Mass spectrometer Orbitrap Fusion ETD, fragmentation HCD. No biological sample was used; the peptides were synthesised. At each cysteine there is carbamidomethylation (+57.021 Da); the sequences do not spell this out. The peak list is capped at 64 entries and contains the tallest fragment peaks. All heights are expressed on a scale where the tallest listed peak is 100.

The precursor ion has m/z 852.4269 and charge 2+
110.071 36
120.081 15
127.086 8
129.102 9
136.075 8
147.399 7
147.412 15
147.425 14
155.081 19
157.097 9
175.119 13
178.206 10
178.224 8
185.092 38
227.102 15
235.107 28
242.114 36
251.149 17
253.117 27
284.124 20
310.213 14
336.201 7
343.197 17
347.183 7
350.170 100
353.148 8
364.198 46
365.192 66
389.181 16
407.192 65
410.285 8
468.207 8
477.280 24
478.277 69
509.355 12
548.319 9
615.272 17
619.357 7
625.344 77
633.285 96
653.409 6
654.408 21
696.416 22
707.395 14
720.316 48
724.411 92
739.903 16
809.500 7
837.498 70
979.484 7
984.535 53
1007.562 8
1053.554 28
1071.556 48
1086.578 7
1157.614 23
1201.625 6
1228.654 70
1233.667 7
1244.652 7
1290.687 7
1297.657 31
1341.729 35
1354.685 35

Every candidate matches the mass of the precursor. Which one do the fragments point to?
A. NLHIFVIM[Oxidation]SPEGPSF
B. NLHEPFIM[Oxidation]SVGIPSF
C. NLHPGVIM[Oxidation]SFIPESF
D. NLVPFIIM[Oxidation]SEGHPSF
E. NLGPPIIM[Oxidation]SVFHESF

NLHIFVIM[Oxidation]SPEGPSF, listed as A. Matched b and y fragment ions: 14 for A, 5 for B, 2 for C, 3 for D and 1 for E.

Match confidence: 99%
Peak assignments: 350.170 = y_3; 633.285 = y_6; 724.411 = b_6; 625.344 = b_5; 837.498 = b_7; 478.277 = b_4; 365.192 = b_3; 407.192 = y_4; 984.535 = b_8; 720.316 = y_7; 1071.556 = b_9; 185.092 = SP internal; 242.114 = GPS internal; 110.071 = imm(H); 1354.685 = b_12; 1297.657 = b_11; 1053.554 = b_9-H2O; 235.107 = y_2-H2O; 253.117 = y_2; 696.416 = a_6; 284.124 = PEG internal; 155.081 = GP internal; 615.272 = y_6-H2O; 251.149 = LH internal; 389.181 = y_4-H2O; 120.081 = imm(F); 227.102 = PE internal; 157.097 = SP-CO internal; 1007.562 = b_9-CH4SO; 127.086 = GP-CO internal; 468.207 = PEGPS internal; 347.183 = b_3-H2O; 809.500 = a_7; 1233.667 = b_11-CH4SO; 1290.687 = b_12-CH4SO